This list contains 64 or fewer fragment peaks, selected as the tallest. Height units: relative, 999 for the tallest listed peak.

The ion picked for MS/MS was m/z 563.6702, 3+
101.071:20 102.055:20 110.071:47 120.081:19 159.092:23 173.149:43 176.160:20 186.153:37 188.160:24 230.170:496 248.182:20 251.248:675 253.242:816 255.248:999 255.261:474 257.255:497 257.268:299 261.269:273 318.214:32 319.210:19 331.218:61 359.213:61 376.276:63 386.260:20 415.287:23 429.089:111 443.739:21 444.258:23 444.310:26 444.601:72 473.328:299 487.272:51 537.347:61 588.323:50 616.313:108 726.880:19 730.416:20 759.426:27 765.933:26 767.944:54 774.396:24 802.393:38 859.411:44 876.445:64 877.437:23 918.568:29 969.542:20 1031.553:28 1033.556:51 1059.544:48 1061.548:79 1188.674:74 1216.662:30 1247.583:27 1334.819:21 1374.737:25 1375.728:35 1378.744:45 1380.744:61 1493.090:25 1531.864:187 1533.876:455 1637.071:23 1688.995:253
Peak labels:
- y1+, 376.276
- y2+, 473.328
- y4++, 444.310
- y5++, 537.347
- b1+, 359.213
- b2+, 487.272
- b3+, 616.313
- b4+, 802.393
- b5+, 859.411
- b6+, 1216.662
- a1+, 331.218
- a3+, 588.323
- a4+, 774.396
- a6+, 1188.674
- parent+, 1688.995
- immonium Q, 101.071
- immonium E, 102.055
- immonium W, 159.092
- intact tag, 230.170
Potential peptides:
#1 (+229.16)-EQEWGK(+229.16)PK(+229.16)	strong
Modified residues: a TMT 6/10/11-plex tag on the N-terminus, a TMT 6/10/11-plex tag on K6 and a TMT 6/10/11-plex tag on K8; Formula: C69[13C]12H128N15[15N]3O20; Calculated monoisotopic mass: 1687.9866 Da; Error: +1.3 ppm; Protein match: Interferon regulatory factor 2 binding protein 2 (IRF2BP2, A0A3Q2DPC7); Neutral mass: 1687.989 Da; Residues the ladder does not order: none

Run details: The analysed material came from Cyprinodon variegatus. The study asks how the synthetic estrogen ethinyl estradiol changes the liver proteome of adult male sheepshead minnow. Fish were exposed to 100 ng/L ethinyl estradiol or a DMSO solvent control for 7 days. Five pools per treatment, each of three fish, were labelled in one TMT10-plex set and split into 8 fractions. Sample details: run type: fraction series; material: liver; sex: male; TMT mix: 5 ethinyl estradiol 100 ng/L pools and 5 solvent control (DMSO) pools; time: 7 days exposure. The digest was prepared with trypsin. Recorded on LTQ Orbitrap Elite.